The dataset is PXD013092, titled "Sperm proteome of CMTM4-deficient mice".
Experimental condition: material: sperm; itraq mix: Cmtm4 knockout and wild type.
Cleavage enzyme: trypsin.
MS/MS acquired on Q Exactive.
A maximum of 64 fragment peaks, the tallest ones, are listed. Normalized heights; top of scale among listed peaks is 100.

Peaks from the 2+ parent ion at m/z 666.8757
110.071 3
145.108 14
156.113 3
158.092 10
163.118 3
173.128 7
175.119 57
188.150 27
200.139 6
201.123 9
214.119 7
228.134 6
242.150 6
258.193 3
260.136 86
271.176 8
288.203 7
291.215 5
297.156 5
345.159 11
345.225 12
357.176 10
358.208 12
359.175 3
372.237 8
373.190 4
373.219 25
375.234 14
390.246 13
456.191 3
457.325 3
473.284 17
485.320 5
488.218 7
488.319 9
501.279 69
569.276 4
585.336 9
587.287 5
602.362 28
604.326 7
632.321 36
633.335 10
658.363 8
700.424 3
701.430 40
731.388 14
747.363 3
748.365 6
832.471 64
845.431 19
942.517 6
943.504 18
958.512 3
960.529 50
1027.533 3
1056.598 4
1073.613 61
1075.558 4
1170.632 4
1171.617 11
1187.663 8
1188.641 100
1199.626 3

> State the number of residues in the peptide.
It contains 10 residues.

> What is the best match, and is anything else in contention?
{"[+144.1021]-DLQMVNISLR": "almost certain, 99%"}

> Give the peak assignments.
{"175.119": "y1", "288.203": "y2", "375.234": "y3", "488.319": "y4", "602.362": "y5", "701.430": "y6", "832.471": "y7", "960.529": "y8", "1073.613": "y9", "260.136": "b1", "373.219": "b2", "501.279": "b3", "632.321": "b4", "731.388": "b5", "845.431": "b6", "958.512": "b7", "158.092": "y1-NH3", "271.176": "y2-NH3", "358.208": "y3-NH3", "585.336": "y5-NH3", "942.517": "y8-H2O", "943.504": "y8-NH3", "1027.533": "b8-H2O", "345.225": "a2", "473.284": "a3", "604.326": "a4", "658.363": "precursor-NH3^2", "173.128": "IS-CO internal", "200.139": "NI-CO internal", "201.123": "IS internal", "214.119": "VN internal", "228.134": "NI internal", "242.150": "LQ internal", "345.159": "MVN internal", "359.175": "QMV internal", "373.190": "LQM internal", "145.108": "intact tag"}

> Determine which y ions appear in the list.
y1, y2, y3, y4, y5, y6, y7, y8 and y9.

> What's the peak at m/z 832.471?
The ion y7 gives the peak at m/z 832.471; it corresponds to the last 7 residues (MVNISLR), charge 1+.